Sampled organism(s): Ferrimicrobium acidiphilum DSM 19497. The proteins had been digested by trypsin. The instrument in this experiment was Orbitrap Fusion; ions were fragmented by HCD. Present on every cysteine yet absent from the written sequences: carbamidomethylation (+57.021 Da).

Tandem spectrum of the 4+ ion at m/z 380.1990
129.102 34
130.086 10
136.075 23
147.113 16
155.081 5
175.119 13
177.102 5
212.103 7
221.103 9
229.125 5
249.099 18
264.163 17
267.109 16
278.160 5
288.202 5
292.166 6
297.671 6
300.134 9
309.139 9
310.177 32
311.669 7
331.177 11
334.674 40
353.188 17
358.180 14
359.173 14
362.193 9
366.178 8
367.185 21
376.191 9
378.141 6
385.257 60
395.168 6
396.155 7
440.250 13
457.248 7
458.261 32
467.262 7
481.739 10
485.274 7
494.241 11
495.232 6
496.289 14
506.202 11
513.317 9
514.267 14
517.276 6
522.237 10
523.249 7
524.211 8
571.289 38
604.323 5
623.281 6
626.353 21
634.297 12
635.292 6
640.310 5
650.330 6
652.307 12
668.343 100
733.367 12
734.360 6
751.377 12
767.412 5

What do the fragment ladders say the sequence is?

A precursor at m/z 380.1990 with charge 4+ means a neutral mass of 1516.767 Da.

y fragments, read from the C-terminus, starting with one water and one proton (19.018):
y1 147.113: +128.095 = K
y2 310.177: +163.064 = Y
y3 457.248: +147.071 = F
y4 514.267: +57.019 = G
y5 571.289: +57.022 = G
y6 668.343: +97.054 = P
y7 767.412: +99.069 = V
How far from the last y ion to MH+? 750.36 = a stretch that the mass alone does not identify

b ladder, starting at 1.007 for a proton, read from the N-terminus:
b? 366.178: +365.171 = a stretch that the mass alone does not identify
b? 623.281: +257.103 = a gap that fits A + W, or C(+57.02) + P, or E + Q (order open)
b? 751.377: +128.096 = K

Result: [365.171 Da][257.103 Da]KVPGGFYK, incomplete where a mass is shown.

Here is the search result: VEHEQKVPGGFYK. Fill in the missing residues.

Gap 365.171 -> VEH (365.170)
Gap 257.103 -> EQ (257.101)
The peptide's calculated mass is 1516.767 Da.

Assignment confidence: secure
Peak annotations: 147.11 (y(1)); 310.18 (y(2)); 457.25 (y(3)); 229.13 (y(3)^2); 514.27 (y(4)); 571.29 (y(5)); 668.34 (y(6)); 334.67 (y(6)^2); 767.41 (y(7)); 366.18 (b(3)); 623.28 (b(5)); 751.38 (b(6)); 376.19 (b(6)^2); 129.10 (y(1)-H2O); 130.09 (y(1)-NH3); 292.17 (y(2)-H2O); 733.37 (b(6)-H2O); 367.19 (b(6)-H2O^2); 155.08 (int. PG); 212.10 (int. PGG); 249.10 (int. EH-H2O); 267.11 (int. EH); 359.17 (int. PGGF); 378.14 (int. EHE-H2O); 395.17 (int. HEQ); 396.16 (int. EHE); 485.27 (int. EQKV); 522.24 (int. PGGFY); 524.21 (int. EHEQ); 136.08 (imm Y)